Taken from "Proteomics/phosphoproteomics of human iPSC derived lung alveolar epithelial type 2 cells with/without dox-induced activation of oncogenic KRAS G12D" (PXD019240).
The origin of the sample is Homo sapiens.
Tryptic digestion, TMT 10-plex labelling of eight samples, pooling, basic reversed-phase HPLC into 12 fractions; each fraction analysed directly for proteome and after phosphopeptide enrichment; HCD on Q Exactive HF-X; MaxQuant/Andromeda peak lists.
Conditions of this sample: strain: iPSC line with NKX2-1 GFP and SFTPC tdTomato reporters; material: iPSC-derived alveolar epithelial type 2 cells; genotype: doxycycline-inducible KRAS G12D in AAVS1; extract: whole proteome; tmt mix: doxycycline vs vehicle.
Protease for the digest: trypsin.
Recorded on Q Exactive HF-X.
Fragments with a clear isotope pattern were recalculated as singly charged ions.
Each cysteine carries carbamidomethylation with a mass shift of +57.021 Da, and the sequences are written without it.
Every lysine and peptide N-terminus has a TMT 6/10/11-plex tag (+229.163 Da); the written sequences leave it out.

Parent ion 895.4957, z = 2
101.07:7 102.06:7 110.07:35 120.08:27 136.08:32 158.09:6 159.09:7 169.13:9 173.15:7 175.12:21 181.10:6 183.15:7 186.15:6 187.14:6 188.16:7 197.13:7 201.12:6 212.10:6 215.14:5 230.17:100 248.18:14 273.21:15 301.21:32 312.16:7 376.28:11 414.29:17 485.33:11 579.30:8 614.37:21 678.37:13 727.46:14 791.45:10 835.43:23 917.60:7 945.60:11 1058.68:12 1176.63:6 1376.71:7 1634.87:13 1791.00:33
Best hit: ALAELIDNSLSATSR
ID confidence: secure
Not ruled out: none found
Modified residues: only the fixed ones
Theoretical neutral mass: 1788.9784 Da
Share of listed intensity explained: 47%
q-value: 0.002
From protein: Structural maintenance of chromosomes flexible hinge domain-containing protein 1 (SMCHD1, A6NHR9)
Order not fixed by the main ion series: I6-D7, N8-S14
Explained peaks: 175.12 (y1), 835.43 (y8), 1176.63 (y11), 1376.71 (y13), 301.21 (b1), 414.29 (b2), 485.33 (b3), 614.37 (b4), 727.46 (b5), 158.09 (y1-NH3), 273.21 (a1), 102.06 (immonium E), 230.17 (tag ion)